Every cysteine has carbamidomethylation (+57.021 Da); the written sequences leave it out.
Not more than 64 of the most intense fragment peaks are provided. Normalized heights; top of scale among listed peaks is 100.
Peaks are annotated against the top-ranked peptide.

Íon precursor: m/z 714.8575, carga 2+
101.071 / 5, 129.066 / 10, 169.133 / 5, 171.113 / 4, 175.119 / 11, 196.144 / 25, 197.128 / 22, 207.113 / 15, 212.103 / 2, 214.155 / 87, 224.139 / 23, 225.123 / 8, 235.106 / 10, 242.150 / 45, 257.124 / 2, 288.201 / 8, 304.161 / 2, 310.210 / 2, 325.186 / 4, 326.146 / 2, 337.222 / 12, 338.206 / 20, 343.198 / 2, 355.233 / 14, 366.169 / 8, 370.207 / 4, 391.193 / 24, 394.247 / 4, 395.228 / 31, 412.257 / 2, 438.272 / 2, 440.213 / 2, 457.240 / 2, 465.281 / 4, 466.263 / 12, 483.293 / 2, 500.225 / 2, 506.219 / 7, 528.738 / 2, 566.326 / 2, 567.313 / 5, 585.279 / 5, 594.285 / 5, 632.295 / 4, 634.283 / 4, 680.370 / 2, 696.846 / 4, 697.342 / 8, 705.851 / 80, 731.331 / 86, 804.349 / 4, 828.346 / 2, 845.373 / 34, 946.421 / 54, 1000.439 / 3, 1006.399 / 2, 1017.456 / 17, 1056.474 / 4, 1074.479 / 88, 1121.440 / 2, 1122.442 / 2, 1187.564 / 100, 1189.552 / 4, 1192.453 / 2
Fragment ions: 101.07 [a1], 129.07 [int. GA], 171.11 [int. LG], 175.12 [y1], 212.10 [int. NP], 214.16 [a2], 224.14 [b2-18], 225.12 [b2-17], 242.15 [b2], 304.16 [y2], 337.22 [b3-18], 338.21 [b3-17], 343.20 [int. LGAT], 355.23 [b3], 366.17 [y6^2], 391.19 [y3], 394.25 [b4-18], 395.23 [b4-17], 412.26 [b4], 465.28 [b5-18], 466.26 [b5-17], 483.29 [b5], 500.23 [y9-18^2], 506.22 [y4], 528.74 [y10-18^2], 566.33 [b6-18], 567.31 [b6-17], 585.28 [y11-18^2], 594.29 [y11^2], 634.28 [y5], 680.37 [b7-18], 705.85 [prec-18^2], 731.33 [y6], 828.35 [y7-17], 845.37 [y7], 946.42 [y8], 1000.44 [y9-17], 1017.46 [y9], 1056.47 [y10-18], 1074.48 [y10], 1187.56 [y11]
Top hit: QILGATNPQDSER
How sure: 0.99
Lower-ranked matches: none close
Modified residues: none | Elemental formula: C58H97N19O23 | Mass error: -0.0 ppm | Intensity explained: 86% | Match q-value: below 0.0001 | From protein: Nucleoside diphosphate kinase (NEZAVI_LOCUS5483, A0A9P0H2L0) | Position in protein: 89-101 | Species: Nezara viridula | Stretches of unproven order: Q1-I2

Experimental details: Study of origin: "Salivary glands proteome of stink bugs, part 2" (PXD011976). Sample: Nezara viridula. Sample conditions: material: salivary glands; sex and stage: mature female; extract: soluble protein extract, trypsin digest. The protease used was trypsin. Recorded on Q Exactive Plus.